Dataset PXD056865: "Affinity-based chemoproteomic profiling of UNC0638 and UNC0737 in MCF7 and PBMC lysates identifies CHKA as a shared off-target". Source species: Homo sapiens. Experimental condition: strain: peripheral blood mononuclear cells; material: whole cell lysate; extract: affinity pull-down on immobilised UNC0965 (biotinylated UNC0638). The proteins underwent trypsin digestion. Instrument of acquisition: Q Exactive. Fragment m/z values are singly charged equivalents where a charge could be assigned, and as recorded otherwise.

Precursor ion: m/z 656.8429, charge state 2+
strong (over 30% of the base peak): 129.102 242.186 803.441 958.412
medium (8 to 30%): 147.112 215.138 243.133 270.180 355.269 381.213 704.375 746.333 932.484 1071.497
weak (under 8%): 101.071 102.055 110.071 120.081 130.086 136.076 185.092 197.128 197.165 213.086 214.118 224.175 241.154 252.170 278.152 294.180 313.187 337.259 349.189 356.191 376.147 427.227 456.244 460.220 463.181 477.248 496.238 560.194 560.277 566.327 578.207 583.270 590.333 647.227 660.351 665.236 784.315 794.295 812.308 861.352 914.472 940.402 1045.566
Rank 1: IKIPDYSDSFK
Estimated confidence: 99%
Chemical formula: C61H93N13O19
Precursor error: +0.1 ppm
Cleavages seen: 9 of 10
Organism: Homo sapiens
Fragment ions: 958.412 [y8], 129.102 [y1-H2O], 242.186 [b2], 355.269 [b3], 1071.497 [y9], 746.333 [y6], 381.213 [y3], 147.112 [y1], 861.352 [y7], 578.207 [internal PDYSD], 940.402 [y8-H2O], 583.270 [y5], 213.086 [internal PD], 337.259 [b3-H2O], 496.238 [y4], 130.086 [y1-NH3], 224.175 [b2-H2O], 136.076 [immonium Y], 665.236 [internal PDYSDS], 120.081 [immonium F], 376.147 [internal PDY], 294.180 [y2], 463.181 [internal PDYS], 185.092 [internal PD-CO]